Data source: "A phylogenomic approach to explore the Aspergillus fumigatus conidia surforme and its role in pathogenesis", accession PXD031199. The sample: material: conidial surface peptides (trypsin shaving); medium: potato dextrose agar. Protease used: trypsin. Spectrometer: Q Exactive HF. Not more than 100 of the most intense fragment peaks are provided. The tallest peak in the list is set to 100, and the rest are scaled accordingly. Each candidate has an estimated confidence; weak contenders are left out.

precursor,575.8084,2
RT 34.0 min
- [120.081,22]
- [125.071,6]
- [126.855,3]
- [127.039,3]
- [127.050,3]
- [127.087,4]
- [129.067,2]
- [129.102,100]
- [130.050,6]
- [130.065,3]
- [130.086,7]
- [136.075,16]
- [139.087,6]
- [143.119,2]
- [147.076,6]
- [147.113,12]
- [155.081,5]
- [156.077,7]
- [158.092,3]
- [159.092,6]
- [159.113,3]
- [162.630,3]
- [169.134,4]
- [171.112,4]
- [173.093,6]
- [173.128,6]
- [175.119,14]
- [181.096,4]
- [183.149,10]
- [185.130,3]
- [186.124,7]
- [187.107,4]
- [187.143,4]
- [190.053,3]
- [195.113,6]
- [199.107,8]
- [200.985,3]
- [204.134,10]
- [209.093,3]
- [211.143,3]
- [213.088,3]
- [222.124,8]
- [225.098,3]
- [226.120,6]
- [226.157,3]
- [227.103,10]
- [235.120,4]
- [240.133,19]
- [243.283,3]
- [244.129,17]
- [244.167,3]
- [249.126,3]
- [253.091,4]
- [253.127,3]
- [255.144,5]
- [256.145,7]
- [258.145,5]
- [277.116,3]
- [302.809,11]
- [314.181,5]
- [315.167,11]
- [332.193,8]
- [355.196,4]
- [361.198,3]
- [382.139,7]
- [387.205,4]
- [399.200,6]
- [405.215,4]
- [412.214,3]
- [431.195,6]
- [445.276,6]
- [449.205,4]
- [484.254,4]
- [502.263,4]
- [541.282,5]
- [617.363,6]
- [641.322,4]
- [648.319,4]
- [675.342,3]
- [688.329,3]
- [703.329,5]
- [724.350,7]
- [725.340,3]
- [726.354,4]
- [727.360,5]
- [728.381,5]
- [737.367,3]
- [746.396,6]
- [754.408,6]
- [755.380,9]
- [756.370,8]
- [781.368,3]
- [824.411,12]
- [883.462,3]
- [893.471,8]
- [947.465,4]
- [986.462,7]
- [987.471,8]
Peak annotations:
mz,ion
147.113,y(1) +K
204.134,y(2) +G
332.193,y(3) +Q
445.276,y(4) +I
617.363,y(6) +TA
746.396,y(7) +E
893.471,y(8) +F
258.145,b(2) +EK
405.215,b(3) +F
129.102,y(1)-H2O
130.086,y(1)-NH3
186.124,y(2)-H2O
187.107,y(2)-NH3
314.181,y(3)-H2O
315.167,y(3)-NH3
240.133,b(2)-H2O
387.205,b(3)-H2O
688.329,b(6)-H2O
987.471,b(9)-NH3
449.205,int. FETA
120.081,imm. F
Sequence: EKFETAIQGK
Estimated confidence: 0.99
Modified residues: none; Chemical formula: C51H83N13O17; Precursor mass error: -0.6 ppm; Explained intensity: 39%; Bond coverage: 7 of 9; Protein: Hydrophobic surface binding protein A-domain-containing protein (ALT_0314, A0AAN6BRX2); Location: 137-146; Neutral mass: 1149.602 Da; Order taken from the database: E1-K2, T5-A6